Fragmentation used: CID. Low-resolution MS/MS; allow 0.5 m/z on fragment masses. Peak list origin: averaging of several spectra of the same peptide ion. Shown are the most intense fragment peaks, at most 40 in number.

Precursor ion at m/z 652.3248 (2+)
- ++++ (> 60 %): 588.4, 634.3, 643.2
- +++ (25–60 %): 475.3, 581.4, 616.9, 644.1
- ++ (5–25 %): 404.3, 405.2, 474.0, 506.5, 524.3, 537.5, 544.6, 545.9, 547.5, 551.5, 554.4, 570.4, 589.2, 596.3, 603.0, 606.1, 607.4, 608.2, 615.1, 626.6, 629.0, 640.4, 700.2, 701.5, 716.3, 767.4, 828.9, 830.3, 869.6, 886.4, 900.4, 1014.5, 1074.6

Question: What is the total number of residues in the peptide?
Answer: The peptide has 12 residues.

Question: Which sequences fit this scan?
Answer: AAM[Oxidation]QGQILANDR 0.99

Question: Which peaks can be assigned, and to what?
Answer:
| m/z | ion |
|---|---|
| 404.3 | y_3+ |
| 405.2 | y_3+ 13C |
| 475.3 | y_4+ or b_5+ |
| 570.4 | y_5-H2O+ |
| 581.4 | y_10++ |
| 588.4 | y_5+ |
| 616.9 | y_11++ |
| 643.2 | parent-H2O++ |
| 701.5 | y_6+ |
| 716.3 | b_7+ |
| 869.6 | y_8-NH3+ |
| 886.4 | y_8+ |
| 900.4 | b_9+ |
| 1014.5 | y_9+ or b_10+ |

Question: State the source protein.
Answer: Pre-mRNA-splicing factor ATP-dependent RNA helicase prp22 (prp22, O42643), residues 417 to 428.

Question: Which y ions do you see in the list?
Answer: y3, y5, y6, y8, y10 and y11.

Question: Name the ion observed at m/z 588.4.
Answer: m/z 588.4 = y_5+; the last 5 residues (LANDR), charge 1+.